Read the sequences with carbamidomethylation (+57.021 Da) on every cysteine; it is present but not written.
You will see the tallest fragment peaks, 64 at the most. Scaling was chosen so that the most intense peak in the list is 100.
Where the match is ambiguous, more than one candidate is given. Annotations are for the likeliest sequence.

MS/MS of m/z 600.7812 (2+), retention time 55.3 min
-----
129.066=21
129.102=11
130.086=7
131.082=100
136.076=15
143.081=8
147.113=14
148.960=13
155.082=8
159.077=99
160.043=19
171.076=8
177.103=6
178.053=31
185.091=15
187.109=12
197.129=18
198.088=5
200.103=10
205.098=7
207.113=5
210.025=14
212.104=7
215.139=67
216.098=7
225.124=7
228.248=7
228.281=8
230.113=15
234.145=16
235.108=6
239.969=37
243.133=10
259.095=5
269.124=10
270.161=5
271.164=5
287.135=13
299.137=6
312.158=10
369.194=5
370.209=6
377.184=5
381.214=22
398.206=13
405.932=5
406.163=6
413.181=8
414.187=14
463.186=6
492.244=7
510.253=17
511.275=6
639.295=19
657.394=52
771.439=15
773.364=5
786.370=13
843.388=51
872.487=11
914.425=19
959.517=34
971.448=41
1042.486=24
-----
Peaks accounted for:
ion	m/z
y1	147.11
y2	234.15
y3	381.21
y4	510.25
y5	639.30
y6	786.37
y7	843.39
y8	914.43
y9	971.45
y10	1042.49
b2	159.08
b3	230.11
b4	287.14
y1-H2O	129.10
y1-NH3	130.09
y4-H2O	492.24
b3-H2O	212.10
b4-H2O	269.12
a2	131.08
int. AG	129.07
int. AA	143.08
int. GF-CO	177.10
int. AAG	200.10
int. GF	205.10
int. FS-CO	207.11
int. FS	235.11
int. EE	259.10
int. FEE	406.16
int. GFEE	463.19
Assignment: SAAGAGFEEFSK
Confidence: very strong
Modified residues: none; Elemental formula: C53H77N13O19; Calculated mass: 1199.5459 Da; Precursor error: +1.6 ppm; Intensity explained: 54%; Bonds covered: 10 of 11; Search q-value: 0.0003; Order not fixed by the main ion series: S1-A2

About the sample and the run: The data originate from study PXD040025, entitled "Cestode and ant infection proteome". This sample is of Temnothorax nylanderi origin. Proteolysis: trypsin. Data were collected with HCD fragmentation on Q Exactive HF.